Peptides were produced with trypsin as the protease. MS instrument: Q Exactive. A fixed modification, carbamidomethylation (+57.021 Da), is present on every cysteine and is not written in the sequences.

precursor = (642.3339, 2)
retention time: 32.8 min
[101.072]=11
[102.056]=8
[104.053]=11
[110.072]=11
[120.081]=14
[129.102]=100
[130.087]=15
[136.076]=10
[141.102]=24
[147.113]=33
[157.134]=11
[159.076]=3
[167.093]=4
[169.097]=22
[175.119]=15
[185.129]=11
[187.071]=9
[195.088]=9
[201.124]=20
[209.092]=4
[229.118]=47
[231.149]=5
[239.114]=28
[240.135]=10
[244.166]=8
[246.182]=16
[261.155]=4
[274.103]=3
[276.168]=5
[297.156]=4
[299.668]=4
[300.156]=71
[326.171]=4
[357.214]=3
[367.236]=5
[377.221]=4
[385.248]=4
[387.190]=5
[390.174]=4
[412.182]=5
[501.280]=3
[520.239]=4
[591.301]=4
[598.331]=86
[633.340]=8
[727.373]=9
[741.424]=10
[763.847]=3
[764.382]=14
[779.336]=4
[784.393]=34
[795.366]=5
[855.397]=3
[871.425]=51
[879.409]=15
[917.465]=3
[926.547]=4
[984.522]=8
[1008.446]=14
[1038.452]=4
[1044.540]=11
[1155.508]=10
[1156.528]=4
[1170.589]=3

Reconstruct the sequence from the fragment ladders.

The precursor ion at m/z 642.3339 carries charge 2+, so its neutral mass is 1282.653 Da.

y ladder, starting at 19.018 for water plus a proton, read from the C-terminus:
y1 175.119: +156.101 = R
y(n) 501.280: +326.161 = a gap, not read here
y(n) 598.331: +97.051 = P
y(n) 727.373: +129.042 = E
y(n) 784.393: +57.020 = G
y(n) 871.425: +87.032 = S
y(n) 984.522: +113.097 = L/I
y(n) 1170.589: +186.067 = possibly W, or A + D, or E + G (order not shown)
What is left from the last y ion to MH+: 113.07 = L/I

Start at 1.007 (a proton) and follow the b series from the N-terminus:
b2 229.118: +228.111 = possibly D + L/I, or E + V, or M + P (order not shown)
b3 300.156: +71.038 = A

Joining the ladders at b 229.118 and y 1170.589: 115.04 = D

So far the sequence reads LDALSGEP(326.161 Da)R, with masses in place of the unread parts. Any L could be I.

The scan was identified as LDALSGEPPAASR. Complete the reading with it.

- PAAS: calculated 326.159, observed 326.161
Its calculated mass is 1282.652 Da, and the precursor gives 1282.653.

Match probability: 0.99
Marked peaks: 175.119: y1, 501.280: y5, 598.331: y6, 299.668: y6++, 727.373: y7, 784.393: y8, 871.425: y9, 984.522: y10, 1170.589: y12, 229.118: b2, 300.156: b3, 201.124: a2, 141.102: int(PA-CO), 157.134: int(AL-CO), 159.076: int(AS), 169.097: int(PA), 185.129: int(AL), 187.071: int(DA), 240.135: int(PAA), 274.103: int(SGE), 387.190: int(DALS), 102.056: immonium E